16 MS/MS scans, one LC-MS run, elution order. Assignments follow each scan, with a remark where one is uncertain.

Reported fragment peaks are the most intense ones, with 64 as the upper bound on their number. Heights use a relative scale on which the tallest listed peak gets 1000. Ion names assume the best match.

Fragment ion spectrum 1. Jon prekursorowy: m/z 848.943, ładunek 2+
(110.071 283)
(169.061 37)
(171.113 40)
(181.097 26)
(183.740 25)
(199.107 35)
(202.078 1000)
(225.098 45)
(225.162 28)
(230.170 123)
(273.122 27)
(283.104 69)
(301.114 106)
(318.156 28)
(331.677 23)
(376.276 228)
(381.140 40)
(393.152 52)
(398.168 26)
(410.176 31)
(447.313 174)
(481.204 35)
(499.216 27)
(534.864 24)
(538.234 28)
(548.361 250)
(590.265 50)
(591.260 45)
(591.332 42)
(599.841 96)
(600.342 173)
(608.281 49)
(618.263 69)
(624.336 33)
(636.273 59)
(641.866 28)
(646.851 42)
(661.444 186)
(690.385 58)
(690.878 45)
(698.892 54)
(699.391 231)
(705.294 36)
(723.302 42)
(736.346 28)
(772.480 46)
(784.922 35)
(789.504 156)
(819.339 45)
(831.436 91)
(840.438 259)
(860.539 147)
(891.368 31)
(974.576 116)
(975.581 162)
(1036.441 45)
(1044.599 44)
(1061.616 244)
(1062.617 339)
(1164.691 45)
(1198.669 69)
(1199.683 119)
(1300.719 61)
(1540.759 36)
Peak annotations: y1 +K(tmt) (376.28); y2 +A (447.31); y3 +T (548.36); y4 +L (661.44); y5 +Q (789.50); y6 +A (860.54); y7 +N (974.58); y8 +S (1061.62); y9 +H (1198.67); y9(2+) (599.84); y11(2+) +PT (698.89); b3 +EGN (301.11); b4 +P (398.17); b5 +T (499.22); b6 +H (636.27); b7 +S (723.30); b10 +NAQ (1036.44); y5-17 (772.48); y8-17 (1044.60); y9-17(2+) (591.33); y11-17(2+) (690.39); b2-18 (169.06); b3-18 (283.10); b4-17 (381.14); b5-18 (481.20); b6-18 (618.26); b7-18 (705.29); b8-18 (819.34); b8-18(2+) (410.18); b9-17 (891.37); a3 (273.12); a6 (608.28); precursor-17(2+) (840.44); internal-PT-28 (171.11); internal-PT-18 (181.10); internal-PT (199.11); internal-HS (225.10); imm. H (110.07); whole tag (230.17)
Sequence: EGNPTHSNAQLTAK(tmt)
How sure: almost certain, 99%
Mods: a TMT 6/10/11-plex tag on K14

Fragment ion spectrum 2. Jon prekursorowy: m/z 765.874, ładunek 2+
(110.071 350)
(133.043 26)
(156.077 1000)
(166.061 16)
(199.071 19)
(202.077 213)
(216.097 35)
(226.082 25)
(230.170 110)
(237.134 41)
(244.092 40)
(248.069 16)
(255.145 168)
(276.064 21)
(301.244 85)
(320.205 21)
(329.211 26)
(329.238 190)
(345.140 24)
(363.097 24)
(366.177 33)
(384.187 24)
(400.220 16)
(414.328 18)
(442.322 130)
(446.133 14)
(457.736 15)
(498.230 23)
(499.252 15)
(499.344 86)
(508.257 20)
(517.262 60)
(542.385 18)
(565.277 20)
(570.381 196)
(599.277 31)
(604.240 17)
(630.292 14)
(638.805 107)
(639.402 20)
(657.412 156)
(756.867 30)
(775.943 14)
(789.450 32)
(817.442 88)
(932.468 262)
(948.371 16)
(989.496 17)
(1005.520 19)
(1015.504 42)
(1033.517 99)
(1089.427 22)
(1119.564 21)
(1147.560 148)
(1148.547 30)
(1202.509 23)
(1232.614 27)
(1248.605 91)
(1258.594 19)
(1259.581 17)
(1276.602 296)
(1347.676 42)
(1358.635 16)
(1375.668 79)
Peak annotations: y1 +H (156.08); y2 +V (255.15); y3 +E (384.19); y4 +N (498.23); y5 +T (599.28); y10 (1089.43); y11 +I (1202.51); b1 +(tmt)-V (329.24); b2 +I (442.32); b3 +G (499.34); b4 +A (570.38); b5 +S (657.41); b6 +C(cam) (817.44); b7 +D (932.47); b8 +T (1033.52); b9 +N (1147.56); b10 +E (1276.60); b11 +V (1375.67); y2-18 (237.13); y3-18 (366.18); b5-18 (639.40); b8-18 (1015.50); b10-18 (1258.59); b10-17 (1259.58); b11-17 (1358.64); a1 (301.24); a2 (414.33); a4 (542.39); a6 (789.45); a8 (1005.52); a9 (1119.56); a10 (1248.61); a11 (1347.68); precursor-18(2+) (756.87); internal-TN (216.10); internal-NE-18 (226.08); internal-NE (244.09); internal-SC(cam) (248.07); internal-C(cam)D (276.06); internal-TNE (345.14); internal-SC(cam)D (363.10); imm. H (110.07); imm. C(cam) (133.04); whole tag (230.17)
Sequence: (tmt)-VIGASC(cam)DTNEVH
How sure: almost certain, 99%
Mods: a TMT 6/10/11-plex tag on the N-terminus and carbamidomethylation on C6

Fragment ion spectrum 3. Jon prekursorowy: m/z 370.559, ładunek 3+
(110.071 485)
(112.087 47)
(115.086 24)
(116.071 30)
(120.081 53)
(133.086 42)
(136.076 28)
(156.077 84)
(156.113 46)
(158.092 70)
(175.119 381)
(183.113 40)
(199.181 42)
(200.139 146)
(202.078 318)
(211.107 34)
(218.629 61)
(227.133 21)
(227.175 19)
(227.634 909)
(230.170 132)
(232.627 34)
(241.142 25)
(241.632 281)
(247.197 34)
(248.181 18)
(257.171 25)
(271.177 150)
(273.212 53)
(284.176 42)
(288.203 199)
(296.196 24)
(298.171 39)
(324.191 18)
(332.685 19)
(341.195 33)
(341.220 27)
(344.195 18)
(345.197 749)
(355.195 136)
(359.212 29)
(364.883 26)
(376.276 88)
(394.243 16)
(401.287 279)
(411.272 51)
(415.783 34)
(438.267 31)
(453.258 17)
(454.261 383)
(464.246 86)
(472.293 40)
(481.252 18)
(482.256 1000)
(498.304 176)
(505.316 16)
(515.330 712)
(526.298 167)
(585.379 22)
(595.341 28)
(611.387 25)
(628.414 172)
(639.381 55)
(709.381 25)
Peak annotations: y1 +R (175.12); y2 +I (288.20); y3 +I (401.29); y4 +N (515.33); y5 +L (628.41); b1 +(tmt)-N(deam) (345.20); b2 +H (482.26); b2(2+) (241.63); b3 +L (595.34); b3(2+) (298.17); b4 +N (709.38); b4(2+) (355.20); y1-17 (158.09); y2-17 (271.18); y4-17 (498.30); y5-17 (611.39); b2-18 (464.25); b2-18(2+) (232.63); a2 (454.26); precursor-17(3+) (364.88); internal-II-28 (199.18); internal-II (227.18); internal-LNI (341.22); imm. H (110.07); imm. R-17 (112.09); whole tag (230.17)
Sequence: (tmt)-N(deam)HLNIIR
How sure: almost certain, 99%
Mods: a TMT 6/10/11-plex tag on the N-terminus and deamidation on N1

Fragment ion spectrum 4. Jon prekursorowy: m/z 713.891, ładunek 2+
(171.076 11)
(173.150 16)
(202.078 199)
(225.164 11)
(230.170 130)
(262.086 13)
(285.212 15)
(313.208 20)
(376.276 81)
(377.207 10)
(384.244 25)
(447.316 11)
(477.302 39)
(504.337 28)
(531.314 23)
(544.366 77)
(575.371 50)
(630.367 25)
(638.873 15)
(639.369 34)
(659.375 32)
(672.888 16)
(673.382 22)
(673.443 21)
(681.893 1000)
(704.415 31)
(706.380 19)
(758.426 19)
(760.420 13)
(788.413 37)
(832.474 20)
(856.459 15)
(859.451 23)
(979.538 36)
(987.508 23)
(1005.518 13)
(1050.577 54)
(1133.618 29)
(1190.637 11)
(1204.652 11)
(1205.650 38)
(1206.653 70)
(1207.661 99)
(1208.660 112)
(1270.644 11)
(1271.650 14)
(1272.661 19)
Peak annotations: y1 +K(tmt) (376.28); y2 +Q (504.34); y3 +A (575.37); y4 +E (704.42); y5 +Q (832.47); y6 +F (979.54); y7 +A (1050.58); b1 +(tmt)-M(ox) (377.21); b2-64 (384.24); b3-64 (531.31); b4-64 (659.38); b5-64 (788.41); b6-64 (859.45); b7-64 (987.51); precursor-64(2+) (681.89); whole tag (230.17)
Sequence: (tmt)-M(ox)AFQEAQK(tmt)
How sure: highly likely, 90%
Mods: a TMT 6/10/11-plex tag on the N-terminus, oxidation on M1 and a TMT 6/10/11-plex tag on K8

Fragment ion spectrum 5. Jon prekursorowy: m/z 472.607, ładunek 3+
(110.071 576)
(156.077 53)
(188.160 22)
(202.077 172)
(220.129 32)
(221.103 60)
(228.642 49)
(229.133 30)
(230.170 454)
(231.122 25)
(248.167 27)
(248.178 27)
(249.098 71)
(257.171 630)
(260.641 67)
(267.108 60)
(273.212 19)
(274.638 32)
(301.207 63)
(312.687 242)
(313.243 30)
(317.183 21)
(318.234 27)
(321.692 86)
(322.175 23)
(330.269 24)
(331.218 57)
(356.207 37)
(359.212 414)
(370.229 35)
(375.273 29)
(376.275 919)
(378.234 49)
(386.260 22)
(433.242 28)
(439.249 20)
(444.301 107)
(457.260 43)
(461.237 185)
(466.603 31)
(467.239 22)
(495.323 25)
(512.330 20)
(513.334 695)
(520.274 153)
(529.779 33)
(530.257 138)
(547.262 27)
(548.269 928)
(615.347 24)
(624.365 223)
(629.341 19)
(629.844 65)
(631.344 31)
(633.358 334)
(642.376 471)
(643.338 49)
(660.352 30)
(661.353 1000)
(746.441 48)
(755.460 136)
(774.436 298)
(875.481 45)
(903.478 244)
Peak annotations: y1 +K(tmt) (376.28); y2 +H (513.33); y2(2+) (257.17); y3 +E (642.38); y3(2+) (321.69); y4 +I (755.46); y4(2+) (378.23); b1 +(tmt)-A (301.21); b2 +C(cam) (461.24); b3 +S (548.27); b4 +L (661.35); b5 +I (774.44); b6 +E (903.48); y2-18 (495.32); y3-18 (624.37); y3-18(2+) (312.69); b3-18 (530.26); b4-18 (643.34); a1 (273.21); a2 (433.24); a3 (520.27); a4 (633.36); a5 (746.44); a6 (875.48); precursor-18(3+) (466.60); internal-EH-18 (249.10); internal-EH (267.11); imm. H (110.07); whole tag (230.17)
Sequence: (tmt)-AC(cam)SLIEHK(tmt)
How sure: almost certain, 99%
Mods: a TMT 6/10/11-plex tag on the N-terminus, carbamidomethylation on C2 and a TMT 6/10/11-plex tag on K8

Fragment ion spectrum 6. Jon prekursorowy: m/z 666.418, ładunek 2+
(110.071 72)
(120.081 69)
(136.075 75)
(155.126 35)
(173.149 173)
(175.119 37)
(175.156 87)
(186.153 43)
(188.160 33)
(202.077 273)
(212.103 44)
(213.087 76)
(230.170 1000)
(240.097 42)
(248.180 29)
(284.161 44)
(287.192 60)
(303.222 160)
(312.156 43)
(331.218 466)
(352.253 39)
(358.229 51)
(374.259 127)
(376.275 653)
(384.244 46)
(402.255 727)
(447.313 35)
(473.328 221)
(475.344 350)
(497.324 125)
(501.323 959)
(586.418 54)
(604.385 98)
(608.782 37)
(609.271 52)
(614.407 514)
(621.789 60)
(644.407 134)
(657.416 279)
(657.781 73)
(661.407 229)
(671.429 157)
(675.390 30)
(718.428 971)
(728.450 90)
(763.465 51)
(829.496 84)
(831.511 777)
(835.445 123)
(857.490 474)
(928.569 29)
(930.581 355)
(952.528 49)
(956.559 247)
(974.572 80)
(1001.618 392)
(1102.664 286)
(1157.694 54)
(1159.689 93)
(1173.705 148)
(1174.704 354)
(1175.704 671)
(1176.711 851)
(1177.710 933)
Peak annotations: y1 +K(tmt) (376.28); y2 +V (475.34); y3 +E (604.39); y4 +G (661.41); y5 +G (718.43); y6 +L (831.51); y7 +V (930.58); y8 +A (1001.62); b1 +(tmt)-T (331.22); b2 +A (402.26); b3 +V (501.32); b4 +L (614.41); b5 +G (671.43); b6 +G (728.45); b7 +E (857.49); b8 +V (956.56); b2-18 (384.24); a1 (303.22); a2 (374.26); a3 (473.33); a7 (829.50); a8 (928.57); precursor-18(2+) (657.42); whole tag (230.17)
Sequence: (tmt)-TAVLGGEVK(tmt)
How sure: almost certain, 99%
Mods: a TMT 6/10/11-plex tag on the N-terminus and a TMT 6/10/11-plex tag on K9

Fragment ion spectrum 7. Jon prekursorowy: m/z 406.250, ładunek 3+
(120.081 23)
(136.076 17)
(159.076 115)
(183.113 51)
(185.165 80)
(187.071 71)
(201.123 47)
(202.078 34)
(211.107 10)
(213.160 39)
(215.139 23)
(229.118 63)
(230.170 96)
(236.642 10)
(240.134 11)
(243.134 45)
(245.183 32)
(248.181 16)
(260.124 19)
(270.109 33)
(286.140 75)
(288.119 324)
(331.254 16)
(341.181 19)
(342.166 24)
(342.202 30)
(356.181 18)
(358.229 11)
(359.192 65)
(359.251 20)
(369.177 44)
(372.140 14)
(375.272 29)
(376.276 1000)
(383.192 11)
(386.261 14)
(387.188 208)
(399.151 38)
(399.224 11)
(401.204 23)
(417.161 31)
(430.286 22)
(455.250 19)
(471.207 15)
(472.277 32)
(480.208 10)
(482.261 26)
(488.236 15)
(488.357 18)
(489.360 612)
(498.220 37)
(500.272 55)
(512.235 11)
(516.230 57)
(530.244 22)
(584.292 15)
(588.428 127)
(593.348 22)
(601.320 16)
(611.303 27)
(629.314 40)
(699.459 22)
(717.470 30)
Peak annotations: y1 +K(tmt) (376.28); y2 +I (489.36); y2(2+) (245.18); y3 +V (588.43); y4 +E (717.47); b2 +TG (159.08); b3 +E (288.12); b4 +V (387.19); b5 +I (500.27); b6 +E (629.31); y1-17 (359.25); y4-18 (699.46); b3-18 (270.11); b4-18 (369.18); b5-18 (482.26); b6-18 (611.30); a3 (260.12); a4 (359.19); a5 (472.28); a6 (601.32); internal-VI-28 (185.17); internal-GE (187.07); internal-EV-28 (201.12); internal-EV-18 (211.11); internal-VI (213.16); internal-IE-28 (215.14); internal-EV (229.12); internal-IE (243.13); internal-GEV (286.14); internal-EVI (342.20); internal-GEVI (399.22); whole tag (230.17)
Sequence: TGEVIEVIK(tmt)
How sure: almost certain, 99%
Mods: a TMT 6/10/11-plex tag on K9

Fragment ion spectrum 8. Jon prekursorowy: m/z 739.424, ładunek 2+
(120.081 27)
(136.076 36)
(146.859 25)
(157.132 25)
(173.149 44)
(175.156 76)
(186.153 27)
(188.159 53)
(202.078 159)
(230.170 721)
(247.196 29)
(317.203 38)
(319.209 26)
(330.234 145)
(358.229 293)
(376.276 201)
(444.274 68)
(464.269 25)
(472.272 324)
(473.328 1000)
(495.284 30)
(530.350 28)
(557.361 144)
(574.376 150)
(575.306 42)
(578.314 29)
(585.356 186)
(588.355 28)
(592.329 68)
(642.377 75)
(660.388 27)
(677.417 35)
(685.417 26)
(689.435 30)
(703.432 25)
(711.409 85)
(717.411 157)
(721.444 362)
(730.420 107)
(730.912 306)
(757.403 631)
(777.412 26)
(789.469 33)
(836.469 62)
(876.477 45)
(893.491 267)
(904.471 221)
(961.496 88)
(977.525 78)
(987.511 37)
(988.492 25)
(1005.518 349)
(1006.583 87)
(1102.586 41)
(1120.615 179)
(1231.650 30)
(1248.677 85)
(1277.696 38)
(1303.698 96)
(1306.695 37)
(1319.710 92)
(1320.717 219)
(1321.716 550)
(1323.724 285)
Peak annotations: y1 +K(tmt) (376.28); y2 +P (473.33); y3 +T (574.38); y4 +F (721.44); y5 +D (836.47); y6 +G (893.49); y7 +L (1006.58); y8 +N (1120.62); b1 +(tmt)-Q (358.23); b2 +N (472.27); b3 +L (585.36); b4 +G (642.38); b5 +D (757.40); b6 +F (904.47); b7 +T (1005.52); y4-18 (703.43); y7-17(2+) (495.28); b7-18 (987.51); b7-17 (988.49); a1 (330.23); a2 (444.27); a3 (557.36); a6 (876.48); a7 (977.53); precursor-18(2+) (730.42); precursor-17(2+) (730.91); imm. F (120.08); whole tag (230.17)
Sequence: (tmt)-QNLGDFTPK(tmt)
How sure: almost certain, 99%
Mods: a TMT 6/10/11-plex tag on the N-terminus and a TMT 6/10/11-plex tag on K9

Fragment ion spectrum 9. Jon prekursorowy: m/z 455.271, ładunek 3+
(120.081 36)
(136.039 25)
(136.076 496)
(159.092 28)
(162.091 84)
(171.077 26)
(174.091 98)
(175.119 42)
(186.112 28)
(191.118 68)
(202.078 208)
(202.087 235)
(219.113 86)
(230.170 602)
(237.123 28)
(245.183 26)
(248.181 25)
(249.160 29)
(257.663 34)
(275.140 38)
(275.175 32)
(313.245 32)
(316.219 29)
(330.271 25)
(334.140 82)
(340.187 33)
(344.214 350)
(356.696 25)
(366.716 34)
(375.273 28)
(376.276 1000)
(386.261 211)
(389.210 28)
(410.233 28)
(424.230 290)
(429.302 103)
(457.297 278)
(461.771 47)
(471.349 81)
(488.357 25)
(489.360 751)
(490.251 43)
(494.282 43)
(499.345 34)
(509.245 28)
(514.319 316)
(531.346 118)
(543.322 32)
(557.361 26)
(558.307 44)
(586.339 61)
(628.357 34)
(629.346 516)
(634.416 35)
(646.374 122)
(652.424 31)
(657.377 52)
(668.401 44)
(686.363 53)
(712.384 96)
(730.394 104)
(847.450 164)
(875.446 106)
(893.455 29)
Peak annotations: y1 +K(tmt) (376.28); y2 +L (489.36); y2(2+) (245.18); y3 +Y (652.42); b1 +(tmt)-N (344.21); b2 +L (457.30); b3 +G (514.32); b4 +D (629.35); b5 +T(-h2o) (712.38); b6 +Y (875.45); y2-18 (471.35); y3-18 (634.42); a1 (316.22); a2 (429.30); a6 (847.45); imm. Y (136.08); whole tag (230.17)
Sequence: (tmt)-NLGDT(-h2o)YLK(tmt)
How sure: highly likely, 85%
Mods: a TMT 6/10/11-plex tag on the N-terminus, dehydration on T5 and a TMT 6/10/11-plex tag on K8

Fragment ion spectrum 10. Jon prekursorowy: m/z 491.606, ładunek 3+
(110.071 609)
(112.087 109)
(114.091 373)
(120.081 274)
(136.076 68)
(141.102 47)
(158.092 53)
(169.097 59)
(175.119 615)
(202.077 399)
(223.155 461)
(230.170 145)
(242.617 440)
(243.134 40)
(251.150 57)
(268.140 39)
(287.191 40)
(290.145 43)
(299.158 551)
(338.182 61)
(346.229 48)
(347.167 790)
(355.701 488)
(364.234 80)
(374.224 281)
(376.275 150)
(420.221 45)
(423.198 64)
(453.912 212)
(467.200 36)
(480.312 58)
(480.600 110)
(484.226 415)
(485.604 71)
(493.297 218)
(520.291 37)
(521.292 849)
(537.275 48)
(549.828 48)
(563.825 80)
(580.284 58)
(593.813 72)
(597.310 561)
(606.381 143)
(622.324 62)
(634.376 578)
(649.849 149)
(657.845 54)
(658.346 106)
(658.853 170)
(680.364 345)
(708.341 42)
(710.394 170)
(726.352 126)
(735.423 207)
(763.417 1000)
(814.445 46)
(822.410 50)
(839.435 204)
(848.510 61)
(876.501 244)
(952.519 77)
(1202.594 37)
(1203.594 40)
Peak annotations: none
Sequence: unidentified

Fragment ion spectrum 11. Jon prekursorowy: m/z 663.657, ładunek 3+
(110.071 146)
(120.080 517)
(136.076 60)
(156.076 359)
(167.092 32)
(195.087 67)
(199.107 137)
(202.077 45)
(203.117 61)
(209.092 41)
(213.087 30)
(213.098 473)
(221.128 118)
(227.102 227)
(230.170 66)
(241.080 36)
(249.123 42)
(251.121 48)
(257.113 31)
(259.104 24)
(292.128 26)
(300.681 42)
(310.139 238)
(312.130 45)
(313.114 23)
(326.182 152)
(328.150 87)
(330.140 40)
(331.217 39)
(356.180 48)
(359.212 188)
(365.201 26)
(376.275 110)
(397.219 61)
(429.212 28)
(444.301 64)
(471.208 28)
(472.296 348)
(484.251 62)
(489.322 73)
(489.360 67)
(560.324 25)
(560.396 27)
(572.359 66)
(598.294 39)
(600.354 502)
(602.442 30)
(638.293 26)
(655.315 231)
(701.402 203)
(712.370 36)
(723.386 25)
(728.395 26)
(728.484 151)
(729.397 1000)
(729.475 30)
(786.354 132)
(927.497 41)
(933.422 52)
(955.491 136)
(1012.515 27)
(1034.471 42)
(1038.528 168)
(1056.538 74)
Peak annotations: y1 +H (156.08); y2 +G (213.10); y3 +I (326.18); y4 +A (397.22); y5 +S (484.25); y6 +N (598.29); y7 +G (655.32); y8 +M (786.35); y9 +F (933.42); y10 +T (1034.47); b1 +(tmt)-E (359.21); b2 +I (472.30); b3 +Q (600.35); b4 +E (729.40); b6 +PE (955.49); b7 +T (1056.54); y2-18 (195.09); y7-17 (638.29); b4-17 (712.37); b7-18 (1038.53); a1 (331.22); a2 (444.30); a3 (572.36); a4 (701.40); a6 (927.50); internal-EP-28 (199.11); internal-EP-18 (209.09); internal-TF-28 (221.13); internal-EP (227.10); internal-TF (249.12); internal-GNS (259.10); internal-PET-18 (310.14); internal-PET (328.15); internal-GNSA (330.14); imm. H (110.07); imm. F (120.08); whole tag (230.17)
Sequence: (tmt)-EIQEPETFMGNSAIGH
How sure: almost certain, 99%
Mods: a TMT 6/10/11-plex tag on the N-terminus

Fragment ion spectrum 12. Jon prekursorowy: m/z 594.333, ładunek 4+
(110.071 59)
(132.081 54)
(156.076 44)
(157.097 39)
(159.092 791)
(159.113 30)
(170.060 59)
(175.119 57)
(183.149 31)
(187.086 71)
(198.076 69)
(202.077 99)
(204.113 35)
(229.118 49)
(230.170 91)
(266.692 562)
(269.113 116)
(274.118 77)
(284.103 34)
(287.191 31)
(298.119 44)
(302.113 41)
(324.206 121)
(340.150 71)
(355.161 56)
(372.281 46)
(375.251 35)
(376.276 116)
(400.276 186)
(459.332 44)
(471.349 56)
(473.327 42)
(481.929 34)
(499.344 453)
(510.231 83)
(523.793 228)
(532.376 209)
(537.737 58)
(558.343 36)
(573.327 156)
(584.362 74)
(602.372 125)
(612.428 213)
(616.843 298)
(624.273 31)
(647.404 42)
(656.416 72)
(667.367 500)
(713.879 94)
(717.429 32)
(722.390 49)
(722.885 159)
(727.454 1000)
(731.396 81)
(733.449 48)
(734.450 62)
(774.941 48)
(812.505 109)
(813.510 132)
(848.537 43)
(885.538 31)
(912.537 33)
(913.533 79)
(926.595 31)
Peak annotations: y1 +R (175.12); y2 +K(tmt) (532.38); y2(2+) (266.69); y3 +N(deam) (647.40); y3(2+) (324.21); y7(2+) (523.79); y8(2+) +V (573.33); y9(2+) +S (616.84); y10(2+) +T (667.37); y11(2+) +Q (731.40); b1 +(tmt)-G (287.19); b2 +L (400.28); b3 +V (499.34); b4 +I (612.43); b5 +D (727.45); b6 +W (913.53); y11-18(2+) (722.39); y11-17(2+) (722.89); a2 (372.28); a3 (471.35); a6 (885.54); internal-VG (157.10); internal-ID (229.12); internal-DW-28 (274.12); internal-DW (302.11); imm. W (159.09); whole tag (230.17)
Sequence: (tmt)-GLVIDWQTSVGNVEN(deam)K(tmt)R
How sure: almost certain, 99%
Mods: a TMT 6/10/11-plex tag on the N-terminus, deamidation on N15 and a TMT 6/10/11-plex tag on K16

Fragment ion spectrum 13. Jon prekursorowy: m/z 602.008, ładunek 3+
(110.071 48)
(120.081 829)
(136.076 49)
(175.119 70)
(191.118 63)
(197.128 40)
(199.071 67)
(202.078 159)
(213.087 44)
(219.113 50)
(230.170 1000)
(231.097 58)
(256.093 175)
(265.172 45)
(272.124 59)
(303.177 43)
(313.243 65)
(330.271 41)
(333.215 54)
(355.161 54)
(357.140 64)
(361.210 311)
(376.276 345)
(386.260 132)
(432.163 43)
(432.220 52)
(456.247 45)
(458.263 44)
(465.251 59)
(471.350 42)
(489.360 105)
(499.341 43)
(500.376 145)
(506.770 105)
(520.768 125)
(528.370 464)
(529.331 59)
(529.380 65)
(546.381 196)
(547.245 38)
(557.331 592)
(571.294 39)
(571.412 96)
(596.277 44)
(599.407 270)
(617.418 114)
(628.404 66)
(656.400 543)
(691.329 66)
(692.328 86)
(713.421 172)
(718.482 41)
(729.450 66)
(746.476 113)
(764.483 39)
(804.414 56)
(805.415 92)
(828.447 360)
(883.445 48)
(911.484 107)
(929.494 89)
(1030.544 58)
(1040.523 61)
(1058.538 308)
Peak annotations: y1 +K(tmt) (376.28); y2 +L (489.36); y3 +G (546.38); y4 +A (617.42); y5 +F (764.48); b1 +(tmt)-M (361.21); b2 +P (458.26); b3 +V (557.33); b4 +V (656.40); b5 +G (713.42); b6 +D (828.45); b7 +T (929.49); b8 +E(-h2o) (1040.52); y2-18 (471.35); y3-18 (528.37); y4-18 (599.41); b7-18 (911.48); a1 (333.22); a3 (529.33); a4 (628.40); internal-FA-28 (191.12); internal-PV (197.13); internal-TE(-h2o) (213.09); internal-FA (219.11); internal-VGD (272.12); imm. F (120.08); whole tag (230.17)
Sequence: (tmt)-MPVVGDTE(-h2o)FAGLK(tmt)
How sure: about even, 45%
Other candidates: (tmt)-MPVVGDT(-h2o)EFAGLK(tmt) (less likely, 15%)
Too few site-determining ions to place the modification firmly.

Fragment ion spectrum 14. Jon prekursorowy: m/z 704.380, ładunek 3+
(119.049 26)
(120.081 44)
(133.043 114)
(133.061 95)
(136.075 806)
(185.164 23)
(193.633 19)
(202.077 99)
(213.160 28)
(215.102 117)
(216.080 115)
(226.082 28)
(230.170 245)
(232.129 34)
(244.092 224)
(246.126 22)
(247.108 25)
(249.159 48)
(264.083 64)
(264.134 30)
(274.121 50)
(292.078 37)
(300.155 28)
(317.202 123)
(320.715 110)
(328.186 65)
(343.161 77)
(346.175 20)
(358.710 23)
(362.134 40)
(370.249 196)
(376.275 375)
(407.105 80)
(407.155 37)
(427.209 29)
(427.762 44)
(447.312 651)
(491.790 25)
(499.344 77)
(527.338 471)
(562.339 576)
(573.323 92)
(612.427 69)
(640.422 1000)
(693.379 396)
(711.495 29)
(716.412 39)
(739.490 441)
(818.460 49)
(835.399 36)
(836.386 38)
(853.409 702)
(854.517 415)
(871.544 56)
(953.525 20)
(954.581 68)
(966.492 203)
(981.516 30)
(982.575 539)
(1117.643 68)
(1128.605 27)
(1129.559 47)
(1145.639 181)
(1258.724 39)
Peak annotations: none
Sequence: unknown

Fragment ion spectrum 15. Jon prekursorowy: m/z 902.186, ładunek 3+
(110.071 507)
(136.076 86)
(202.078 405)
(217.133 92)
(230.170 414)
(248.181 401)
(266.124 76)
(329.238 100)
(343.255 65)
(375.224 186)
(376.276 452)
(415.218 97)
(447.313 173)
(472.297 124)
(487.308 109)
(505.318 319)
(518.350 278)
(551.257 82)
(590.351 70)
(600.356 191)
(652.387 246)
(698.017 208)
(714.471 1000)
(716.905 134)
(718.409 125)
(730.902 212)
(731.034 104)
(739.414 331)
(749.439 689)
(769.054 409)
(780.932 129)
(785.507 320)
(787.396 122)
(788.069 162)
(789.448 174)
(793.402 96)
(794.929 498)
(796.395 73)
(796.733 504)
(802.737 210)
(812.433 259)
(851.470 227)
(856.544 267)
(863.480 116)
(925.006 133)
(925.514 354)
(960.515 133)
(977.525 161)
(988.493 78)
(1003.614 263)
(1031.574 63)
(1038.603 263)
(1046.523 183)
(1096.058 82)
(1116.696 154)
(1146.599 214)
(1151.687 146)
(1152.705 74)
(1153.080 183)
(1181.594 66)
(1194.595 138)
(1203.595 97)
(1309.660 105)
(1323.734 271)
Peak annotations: none
Sequence: not identified

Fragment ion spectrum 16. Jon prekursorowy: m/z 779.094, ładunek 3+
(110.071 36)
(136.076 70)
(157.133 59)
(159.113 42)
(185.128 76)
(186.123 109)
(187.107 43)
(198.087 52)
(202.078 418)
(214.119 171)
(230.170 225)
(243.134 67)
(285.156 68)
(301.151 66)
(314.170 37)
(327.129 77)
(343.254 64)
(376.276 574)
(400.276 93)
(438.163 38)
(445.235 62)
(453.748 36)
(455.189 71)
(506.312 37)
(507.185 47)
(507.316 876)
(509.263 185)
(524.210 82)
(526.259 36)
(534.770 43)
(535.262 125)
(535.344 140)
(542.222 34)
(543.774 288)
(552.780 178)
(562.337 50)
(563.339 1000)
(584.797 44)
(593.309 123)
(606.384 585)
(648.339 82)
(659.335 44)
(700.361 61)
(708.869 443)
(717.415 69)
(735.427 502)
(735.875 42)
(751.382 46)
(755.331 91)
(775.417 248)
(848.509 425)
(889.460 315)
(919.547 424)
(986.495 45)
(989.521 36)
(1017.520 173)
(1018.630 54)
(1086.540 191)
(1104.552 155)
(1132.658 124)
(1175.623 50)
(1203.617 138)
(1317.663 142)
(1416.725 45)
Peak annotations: y1 +K(tmt) (376.28); y2 +M (507.32); y3 +V (606.38); y4 +E (735.43); y5 +L (848.51); y6 +A (919.55); y8 +NV (1132.66); b1 +(tmt)-L (343.25); b2 +G (400.28); b3 +Y (563.34); b5 +PN(deam) (775.42); b6 +N (889.46); b7 +Q (1017.52); b8 +S (1104.55); b9 +V (1203.62); b10 +N (1317.66); b11 +V (1416.73); y4-18 (717.42); b8-18 (1086.54); a3 (535.34); a7 (989.52); a9 (1175.62); internal-AL-28 (157.13); internal-SV-28 (159.11); internal-AL (185.13); internal-VN-28 (186.12); internal-SV (187.11); internal-VN (214.12); internal-LE (243.13); internal-NVA (285.16); internal-SVN (301.15); internal-ALE (314.17); internal-PN(deam)N (327.13); internal-PN(deam)NQ (455.19); internal-PN(deam)NQS (542.22); imm. Y (136.08); whole tag (230.17)
Sequence: (tmt)-LGYPN(deam)NQSVNVALEVMK(tmt)
How sure: highly likely, 95%
Mods: a TMT 6/10/11-plex tag on the N-terminus, deamidation on N5 and a TMT 6/10/11-plex tag on K17

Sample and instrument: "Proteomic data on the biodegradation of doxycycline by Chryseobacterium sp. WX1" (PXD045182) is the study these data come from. This sample is of Chryseobacterium sp. P567 origin. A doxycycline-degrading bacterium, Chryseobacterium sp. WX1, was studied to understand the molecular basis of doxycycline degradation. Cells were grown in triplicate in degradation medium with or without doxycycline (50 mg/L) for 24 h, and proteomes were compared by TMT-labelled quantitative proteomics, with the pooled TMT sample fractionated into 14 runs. Conditions of this sample: strain: WX1; material: cells; time: 24 h; medium: doxycycline degradation medium. enzyme=trypsin. Instrument: Orbitrap Exploris 480, HCD.